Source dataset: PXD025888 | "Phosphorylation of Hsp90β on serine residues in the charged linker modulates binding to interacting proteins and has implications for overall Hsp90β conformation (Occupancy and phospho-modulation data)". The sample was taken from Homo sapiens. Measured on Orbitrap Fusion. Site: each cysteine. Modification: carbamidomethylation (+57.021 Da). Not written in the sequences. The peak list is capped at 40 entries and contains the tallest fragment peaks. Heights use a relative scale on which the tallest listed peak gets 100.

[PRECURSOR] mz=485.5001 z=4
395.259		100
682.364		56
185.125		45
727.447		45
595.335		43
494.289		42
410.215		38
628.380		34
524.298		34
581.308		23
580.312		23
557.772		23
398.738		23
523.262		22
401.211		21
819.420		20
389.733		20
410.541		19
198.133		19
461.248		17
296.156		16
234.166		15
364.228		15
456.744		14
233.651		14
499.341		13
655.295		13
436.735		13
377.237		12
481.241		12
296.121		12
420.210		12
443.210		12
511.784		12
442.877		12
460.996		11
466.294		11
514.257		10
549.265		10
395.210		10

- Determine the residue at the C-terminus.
  R, that is, arginine.

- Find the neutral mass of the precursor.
  M = (m/z − 1.00728) × 4 = 1937.971 Da.

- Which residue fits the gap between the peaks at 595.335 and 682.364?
  Taking the difference yields 87.029, in agreement with serine (S), residue mass 87.032.

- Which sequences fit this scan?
  #1 VER[Label:13C(6)15N(4)]VPK[Label:13C(6)15N(2)]S[Phospho]PEHSAEPIR[Label:13C(6)15N(4)] - 0.99

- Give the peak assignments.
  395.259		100 [y3]
682.364		56 [y6]
185.125		45 [y1]
727.447		45 [b6]
595.335		43 [y5]
494.289		42 [b4]
410.215		38 [y7²⁺]
628.380		34 [n/a]
524.298		34 [y4]
581.308		23 [n/a]
580.312		23 [b10-H3PO4²⁺]
557.772		23 [y10-H3PO4²⁺]
398.738		23 [b7-H3PO4²⁺]
523.262		22 [y9²⁺]
401.211		21 [y7-H2O²⁺]
819.420		20 [y7]
389.733		20 [n/a]
410.541		19 [n/a]
198.133		19 [y3²⁺]
461.248		17 [p-H3PO4⁴⁺+i]
296.156		16 [internal ER[Label:13C(6)15N(4)]]
234.166		15 [internal PK[Label:13C(6)15N(2)]]
364.228		15 [b6²⁺]
456.744		14 [n/a]
233.651		14 [n/a]
499.341		13 [internal R[Label:13C(6)15N(4)]VPK[Label:13C(6)15N(2)]]
655.295		13 [n/a]
436.735		13 [n/a]
377.237		12 [n/a]
481.241		12 [p-NH3⁴⁺]
296.121		12 [n/a]
420.210		12 [n/a]
443.210		12 [n/a]
511.784		12 [b9-H3PO4²⁺]
442.877		12 [n/a]
460.996		11 [p-H3PO4⁴⁺]
466.294		11 [a4]
514.257		10 [y9-H2O²⁺]
549.265		10 [n/a]
395.210		10 [n/a]

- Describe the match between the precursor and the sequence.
  Expected m/z 485.5002; deviation -0.3 ppm.